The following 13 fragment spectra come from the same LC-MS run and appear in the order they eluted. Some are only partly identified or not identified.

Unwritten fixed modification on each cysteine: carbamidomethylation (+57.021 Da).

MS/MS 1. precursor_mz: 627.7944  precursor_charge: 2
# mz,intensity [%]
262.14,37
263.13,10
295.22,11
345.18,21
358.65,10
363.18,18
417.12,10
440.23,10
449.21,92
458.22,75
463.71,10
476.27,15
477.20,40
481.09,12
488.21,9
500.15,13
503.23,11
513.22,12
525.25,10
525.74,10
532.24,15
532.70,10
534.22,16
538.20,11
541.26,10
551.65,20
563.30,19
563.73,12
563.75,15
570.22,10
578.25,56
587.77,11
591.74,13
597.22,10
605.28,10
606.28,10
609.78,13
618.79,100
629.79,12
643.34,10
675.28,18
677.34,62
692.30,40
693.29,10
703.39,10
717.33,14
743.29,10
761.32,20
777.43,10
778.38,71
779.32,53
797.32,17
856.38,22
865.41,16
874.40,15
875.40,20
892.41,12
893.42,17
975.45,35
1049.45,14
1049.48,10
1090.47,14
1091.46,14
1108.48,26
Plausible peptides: {"EID[-18.0106]HTNSLTDK": 0.50, "E[-18.0106]IDHTNSLTDK": 0.40}
The doubt is over which residue is modified.
Peak assignments for the first candidate:
ion	m/z
y2	262.14
y3	363.18
y4	476.27
y5	563.30
y6	677.34
y7	778.38
y8²⁺	458.22
b4	477.20
b5	578.25
b6	692.30
b7	779.32
b8	892.41
b10	1108.48
y3-H2O	345.18
y8-H2O²⁺	449.21
b6-NH3	675.28
b7-H2O	761.32
b8-H2O	874.40
b9-H2O	975.45
b10-H2O	1090.47
b10-NH3	1091.46
p-H2O²⁺	618.79

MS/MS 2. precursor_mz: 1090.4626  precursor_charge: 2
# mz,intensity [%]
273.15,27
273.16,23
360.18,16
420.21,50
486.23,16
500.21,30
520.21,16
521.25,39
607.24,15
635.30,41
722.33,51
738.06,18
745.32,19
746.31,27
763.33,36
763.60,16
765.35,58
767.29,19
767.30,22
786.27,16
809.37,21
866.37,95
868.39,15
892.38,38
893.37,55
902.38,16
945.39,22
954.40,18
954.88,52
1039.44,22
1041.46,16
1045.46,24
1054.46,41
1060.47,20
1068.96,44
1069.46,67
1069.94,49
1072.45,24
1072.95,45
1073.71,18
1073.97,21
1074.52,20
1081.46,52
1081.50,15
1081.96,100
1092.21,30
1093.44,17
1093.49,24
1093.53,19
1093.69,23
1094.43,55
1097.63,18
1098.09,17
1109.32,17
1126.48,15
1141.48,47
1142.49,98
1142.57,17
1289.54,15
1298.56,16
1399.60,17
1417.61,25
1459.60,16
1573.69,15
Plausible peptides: {"TK[+43.0058]SCSGVEFSTSGSSNTDTGK": 0.60, "[+43.0058]-TKSCSGVEFSTSGSSNTDTGK": 0.30}
The doubt is over which residue is modified.
Peak assignments for the first candidate:
ion	m/z
y4	420.21
y5	521.25
y6	635.30
y7	722.33
y8	809.37
y9	866.37
y11	1054.46
y12	1141.48
y14	1417.61
y16	1573.69
y19²⁺	954.40
b2	273.16
b3	360.18
b4	520.21
b7	763.33
b8	892.38
b9	1039.44
b10	1126.48
y14-H2O	1399.60
y18-NH3²⁺	902.38
y19-H2O²⁺	945.39
b7-H2O	745.32
b7-NH3	746.31
p-H2O²⁺	1081.46
p-NH3²⁺	1081.96

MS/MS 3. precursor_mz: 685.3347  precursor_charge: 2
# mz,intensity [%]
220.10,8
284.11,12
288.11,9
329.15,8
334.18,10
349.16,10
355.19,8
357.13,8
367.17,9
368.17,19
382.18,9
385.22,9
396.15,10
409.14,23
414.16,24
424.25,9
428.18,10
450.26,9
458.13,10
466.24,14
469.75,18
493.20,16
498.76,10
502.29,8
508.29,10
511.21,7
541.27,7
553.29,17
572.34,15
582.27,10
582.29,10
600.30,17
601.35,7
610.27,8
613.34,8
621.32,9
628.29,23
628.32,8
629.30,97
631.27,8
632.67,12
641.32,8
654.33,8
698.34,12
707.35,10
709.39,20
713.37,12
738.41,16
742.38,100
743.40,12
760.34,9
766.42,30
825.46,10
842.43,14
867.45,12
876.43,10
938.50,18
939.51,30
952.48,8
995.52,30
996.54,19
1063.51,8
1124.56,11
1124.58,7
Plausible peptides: {"STGEGPVIYVHPN": 0.99}
Peak assignments:
ion	m/z
y3	367.17
y4	466.24
y5	629.30
y6	742.38
y8	938.50
y8²⁺	469.75
y9	995.52
y10	1124.56
b7	628.29
y3-H2O	349.16
y11-H2O²⁺	582.29
b4-H2O	357.13
b5-H2O	414.16
b6-H2O	511.21
b7-H2O	610.27
a7	600.30
internal PVIYV	572.34
internal PVIYVH	709.39

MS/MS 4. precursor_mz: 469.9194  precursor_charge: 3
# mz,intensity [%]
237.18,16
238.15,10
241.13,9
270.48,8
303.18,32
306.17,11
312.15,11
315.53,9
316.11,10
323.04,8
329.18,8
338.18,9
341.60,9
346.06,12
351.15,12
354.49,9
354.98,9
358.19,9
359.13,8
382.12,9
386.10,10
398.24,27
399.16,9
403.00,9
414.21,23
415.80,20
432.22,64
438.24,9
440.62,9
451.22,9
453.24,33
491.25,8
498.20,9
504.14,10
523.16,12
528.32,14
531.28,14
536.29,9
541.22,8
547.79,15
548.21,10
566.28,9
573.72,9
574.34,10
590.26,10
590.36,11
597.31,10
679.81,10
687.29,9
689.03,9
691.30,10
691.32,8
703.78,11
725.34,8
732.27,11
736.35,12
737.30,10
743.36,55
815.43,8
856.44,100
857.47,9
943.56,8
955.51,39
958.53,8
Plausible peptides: {"TLTHVLET[-18.0106]VEQR": 0.55, "TLTHVLE[-18.0106]TVEQR": 0.35}
The doubt is over which residue is modified.
Peak assignments for the first candidate:
ion	m/z
y2	303.18
y3	432.22
y4	531.28
y6	743.36
y7	856.44
y8	955.51
y10²⁺	597.31
b4	453.24
y3-H2O	414.21
y6-H2O	725.34
b9-H2O	958.53
internal ET[-18.0106]V	312.15
internal THV	338.18

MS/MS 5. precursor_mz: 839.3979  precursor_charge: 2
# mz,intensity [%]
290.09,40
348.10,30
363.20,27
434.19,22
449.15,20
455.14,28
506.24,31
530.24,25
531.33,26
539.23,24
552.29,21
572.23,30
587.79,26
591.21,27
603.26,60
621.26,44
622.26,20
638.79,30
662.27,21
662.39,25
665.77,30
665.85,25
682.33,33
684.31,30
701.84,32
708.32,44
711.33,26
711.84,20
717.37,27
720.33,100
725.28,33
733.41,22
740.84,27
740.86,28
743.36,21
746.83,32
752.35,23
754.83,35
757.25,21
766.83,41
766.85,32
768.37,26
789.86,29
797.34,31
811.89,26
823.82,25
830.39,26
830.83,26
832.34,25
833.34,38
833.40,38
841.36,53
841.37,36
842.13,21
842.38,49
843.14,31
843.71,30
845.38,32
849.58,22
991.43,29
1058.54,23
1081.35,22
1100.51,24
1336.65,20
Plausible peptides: {"GVGVEHEHLVDCAQK": 0.50}
Peak assignments:
ion	m/z
y4	506.24
y5	621.26
y6	720.33
y7	833.40
b7	708.32
b8	845.38
y5-H2O	603.26
y13-H2O²⁺	752.35
p-H2O²⁺	830.39

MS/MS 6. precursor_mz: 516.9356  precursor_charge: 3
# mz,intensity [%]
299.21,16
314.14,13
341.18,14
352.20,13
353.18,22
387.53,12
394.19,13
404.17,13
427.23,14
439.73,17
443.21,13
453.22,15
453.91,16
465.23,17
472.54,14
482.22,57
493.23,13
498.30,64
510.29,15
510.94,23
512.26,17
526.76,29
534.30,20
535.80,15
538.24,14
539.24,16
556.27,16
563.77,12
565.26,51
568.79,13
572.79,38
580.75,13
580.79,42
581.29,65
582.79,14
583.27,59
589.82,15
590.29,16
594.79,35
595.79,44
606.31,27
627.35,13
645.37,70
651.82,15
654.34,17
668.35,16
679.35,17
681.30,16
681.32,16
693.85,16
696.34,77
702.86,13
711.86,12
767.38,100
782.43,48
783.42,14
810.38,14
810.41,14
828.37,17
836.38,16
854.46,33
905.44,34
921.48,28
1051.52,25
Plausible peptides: {"QIEE[-18.0106]TLAHFHLTK": 0.55, "QIE[-18.0106]ETLAHFHLTK": 0.20, "QIEET[-18.0106]LAHFHLTK": 0.15}
The doubt is over which residue is modified.
Peak assignments for the first candidate:
ion	m/z
y4	498.30
y5	645.37
y6	782.43
y7²⁺	427.23
y9²⁺	534.30
y10²⁺	589.82
y11²⁺	654.34
b4	482.22
b5	583.27
b6	696.34
b7	767.38
b9	1051.52
b10²⁺	594.79
y5-H2O	627.35
b3-H2O	353.18
b5-H2O	565.26
a6	668.35
p-H2O³⁺	510.94
internal HLT	352.20

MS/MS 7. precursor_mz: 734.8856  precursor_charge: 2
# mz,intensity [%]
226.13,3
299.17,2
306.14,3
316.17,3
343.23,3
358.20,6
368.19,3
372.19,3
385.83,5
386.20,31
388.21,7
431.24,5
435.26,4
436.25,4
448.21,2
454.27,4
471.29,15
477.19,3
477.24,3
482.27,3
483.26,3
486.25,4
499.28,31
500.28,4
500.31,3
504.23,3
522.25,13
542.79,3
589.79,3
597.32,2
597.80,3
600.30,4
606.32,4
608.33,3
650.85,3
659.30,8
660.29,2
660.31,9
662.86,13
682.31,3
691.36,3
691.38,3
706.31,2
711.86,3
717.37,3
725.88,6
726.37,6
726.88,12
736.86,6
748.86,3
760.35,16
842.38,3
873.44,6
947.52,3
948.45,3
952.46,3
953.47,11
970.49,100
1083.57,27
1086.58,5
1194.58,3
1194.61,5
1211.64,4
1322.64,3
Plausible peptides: {"SGIQLPLTHSSSNK": 0.99}
Peak assignments:
ion	m/z
y5	522.25
y6	659.30
y7	760.35
y8	873.44
y9	970.49
y10	1083.57
y11	1211.64
y11²⁺	606.32
y12²⁺	662.86
y13²⁺	691.38
b4	386.20
b5	499.28
b9	947.52
b13	1322.64
y5-H2O	504.23
y9-NH3	953.47
y11-NH3	1194.61
y11-H2O²⁺	597.32
y11-NH3²⁺	597.80
b4-H2O	368.19
a4	358.20
a5	471.29
p-H2O²⁺	725.88
p-NH3²⁺	726.37

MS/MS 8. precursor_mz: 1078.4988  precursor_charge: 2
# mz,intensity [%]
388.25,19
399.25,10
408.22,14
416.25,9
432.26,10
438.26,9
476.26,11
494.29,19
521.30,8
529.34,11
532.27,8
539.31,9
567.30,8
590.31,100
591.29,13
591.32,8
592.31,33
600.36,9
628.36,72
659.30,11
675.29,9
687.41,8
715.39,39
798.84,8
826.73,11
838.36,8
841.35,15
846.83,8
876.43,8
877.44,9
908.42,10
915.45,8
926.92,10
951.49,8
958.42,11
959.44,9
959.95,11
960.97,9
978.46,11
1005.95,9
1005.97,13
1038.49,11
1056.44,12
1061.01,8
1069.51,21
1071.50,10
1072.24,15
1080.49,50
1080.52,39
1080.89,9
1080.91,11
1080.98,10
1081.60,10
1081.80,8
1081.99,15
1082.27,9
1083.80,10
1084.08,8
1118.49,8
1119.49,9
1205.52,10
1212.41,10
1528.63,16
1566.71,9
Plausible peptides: none found

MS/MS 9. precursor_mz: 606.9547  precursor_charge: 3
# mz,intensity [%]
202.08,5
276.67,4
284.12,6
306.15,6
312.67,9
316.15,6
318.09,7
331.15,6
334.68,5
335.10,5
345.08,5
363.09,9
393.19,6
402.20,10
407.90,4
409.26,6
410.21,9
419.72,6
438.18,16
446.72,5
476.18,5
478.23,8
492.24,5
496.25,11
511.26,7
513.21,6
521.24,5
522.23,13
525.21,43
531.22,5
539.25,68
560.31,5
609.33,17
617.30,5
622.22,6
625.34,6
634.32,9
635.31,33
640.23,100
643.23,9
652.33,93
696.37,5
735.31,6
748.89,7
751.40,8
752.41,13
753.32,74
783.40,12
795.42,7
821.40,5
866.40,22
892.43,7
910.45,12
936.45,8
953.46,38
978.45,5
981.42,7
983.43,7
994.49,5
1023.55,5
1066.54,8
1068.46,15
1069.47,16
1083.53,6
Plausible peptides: {"HTK[+43.0058]EIVSDLIDSCMK": 0.85}
Peak assignments:
ion	m/z
y3	438.18
y4	525.21
y5	640.23
y6	753.32
y7	866.40
y8	981.42
y9	1068.46
b3	410.21
b4	539.25
b5	652.33
b6	751.40
b7²⁺	419.72
b8	953.46
b9	1066.54
y5-H2O	622.22
y6-H2O	735.31
b4-H2O	521.24
b4-NH3	522.23
b5-H2O	634.32
b5-NH3	635.31
b7-NH3	821.40
a4	511.26
internal SDL	316.15
internal IDSC	476.18
y9+i	1069.47

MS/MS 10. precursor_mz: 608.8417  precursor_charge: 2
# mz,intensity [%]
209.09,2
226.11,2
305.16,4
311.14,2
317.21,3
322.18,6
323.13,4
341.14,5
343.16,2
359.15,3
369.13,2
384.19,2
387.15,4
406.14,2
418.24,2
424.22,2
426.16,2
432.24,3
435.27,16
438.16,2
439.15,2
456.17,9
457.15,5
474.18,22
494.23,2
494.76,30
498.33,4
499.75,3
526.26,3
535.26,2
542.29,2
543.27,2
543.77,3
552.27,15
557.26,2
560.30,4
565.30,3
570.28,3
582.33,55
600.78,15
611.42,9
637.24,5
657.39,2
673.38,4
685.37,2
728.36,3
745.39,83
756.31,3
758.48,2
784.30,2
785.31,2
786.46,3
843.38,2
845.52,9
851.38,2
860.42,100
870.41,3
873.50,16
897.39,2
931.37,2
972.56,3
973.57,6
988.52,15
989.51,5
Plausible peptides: {"FPVSILQN[+0.9840]GIK": 0.80}
Peak assignments:
ion	m/z
y3	317.21
y4	432.24
y5	560.30
y6	673.38
y7	786.46
y8	873.50
y9	972.56
b6	657.39
y5-NH3	543.27

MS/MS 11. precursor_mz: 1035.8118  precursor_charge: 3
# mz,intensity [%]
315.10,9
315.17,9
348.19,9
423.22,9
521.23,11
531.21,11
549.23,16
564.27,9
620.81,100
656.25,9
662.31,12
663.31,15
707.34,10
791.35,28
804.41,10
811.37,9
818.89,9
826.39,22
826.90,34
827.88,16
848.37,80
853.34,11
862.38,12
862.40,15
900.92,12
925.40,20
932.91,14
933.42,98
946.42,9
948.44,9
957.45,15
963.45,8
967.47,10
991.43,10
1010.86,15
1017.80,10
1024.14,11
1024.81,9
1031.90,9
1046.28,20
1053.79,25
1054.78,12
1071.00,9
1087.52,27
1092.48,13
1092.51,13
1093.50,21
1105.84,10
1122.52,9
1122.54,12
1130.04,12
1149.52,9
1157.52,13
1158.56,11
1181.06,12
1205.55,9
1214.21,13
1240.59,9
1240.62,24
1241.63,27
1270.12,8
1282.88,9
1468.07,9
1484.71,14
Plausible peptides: {"DAQSFLEAAGTTNFPANEPPVVPDESCLK isolated at M+1": 0.50, "DAQSFLEAAGTTNFPAN[+0.9840]EPPVVPDESCLK": 0.30}
Either deamidation, or the instrument picked a heavier isotope.
Peak assignments for the first candidate:
ion	m/z
y7	848.37
y11	1240.62
y11²⁺	620.81
y15²⁺	826.39
b5	549.23
b6	662.31
b7	791.35
b8	862.40
b9	933.42
y17-NH3²⁺	948.44
y24-NH3²⁺	1270.12
b5-H2O	531.21
a5	521.23
internal SFL	348.19
internal EPPV	423.22
b6+i	663.31
y15²⁺+i	826.90
y11+i	1241.63

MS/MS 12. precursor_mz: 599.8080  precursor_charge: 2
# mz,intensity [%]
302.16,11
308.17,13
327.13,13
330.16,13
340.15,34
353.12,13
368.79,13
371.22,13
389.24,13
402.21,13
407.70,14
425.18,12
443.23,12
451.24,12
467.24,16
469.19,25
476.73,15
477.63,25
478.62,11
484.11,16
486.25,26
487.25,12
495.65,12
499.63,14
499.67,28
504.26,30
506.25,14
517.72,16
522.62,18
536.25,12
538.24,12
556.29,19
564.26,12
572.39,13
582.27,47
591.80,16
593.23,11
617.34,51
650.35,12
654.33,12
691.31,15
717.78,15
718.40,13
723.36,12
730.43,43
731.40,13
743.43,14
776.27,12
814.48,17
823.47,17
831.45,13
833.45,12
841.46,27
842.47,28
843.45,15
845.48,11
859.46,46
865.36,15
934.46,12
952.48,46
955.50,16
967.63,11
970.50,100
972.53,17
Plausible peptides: {"DIE[-18.0106]EIIDELK": 0.85}
Peak assignments:
ion	m/z
y3	389.24
y4	504.26
y5	617.34
y6	730.43
y7	859.46
y8	970.50
b3	340.15
b4	469.19
b5	582.27
y4-H2O	486.25
y7-H2O	841.46
b5-H2O	564.26
internal IE[-18.0106]EI	467.24

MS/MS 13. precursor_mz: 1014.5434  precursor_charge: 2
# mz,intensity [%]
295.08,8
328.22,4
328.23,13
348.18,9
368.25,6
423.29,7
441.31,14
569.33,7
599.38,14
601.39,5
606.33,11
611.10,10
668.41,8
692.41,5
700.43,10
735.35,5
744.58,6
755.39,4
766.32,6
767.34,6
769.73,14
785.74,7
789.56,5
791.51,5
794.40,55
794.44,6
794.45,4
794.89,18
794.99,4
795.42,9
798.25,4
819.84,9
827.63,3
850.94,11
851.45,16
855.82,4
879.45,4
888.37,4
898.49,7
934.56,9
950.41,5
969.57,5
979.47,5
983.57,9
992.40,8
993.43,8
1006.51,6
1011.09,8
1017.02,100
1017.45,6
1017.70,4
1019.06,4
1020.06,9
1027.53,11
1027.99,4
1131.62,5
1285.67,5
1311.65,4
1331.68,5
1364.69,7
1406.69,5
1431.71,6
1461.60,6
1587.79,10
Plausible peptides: {"TLLLPTCVEDSVTPITLR": 0.75}
Peak assignments:
ion	m/z
y5	599.38
y6	700.43
y14	1587.79
y14²⁺	794.40
y15²⁺	850.94
b3	328.22
b4	441.31
b8	898.49
b9	1027.53
y9-H2O	983.57
y11-H2O²⁺	606.33
b4-H2O	423.29
y15²⁺+i	851.45

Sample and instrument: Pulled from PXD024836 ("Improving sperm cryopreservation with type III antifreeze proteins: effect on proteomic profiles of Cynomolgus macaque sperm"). The study asks how antifreeze protein III (AFP III) protects cynomolgus macaque sperm during cryopreservation. Sperm proteomes of three groups were compared: fresh sperm, sperm frozen-thawed without AFP III, and sperm frozen-thawed with 0.1 µg/ml AFP III. Proteins were cut into peptides with trypsin. The mass spectrometer was timsTOF Pro.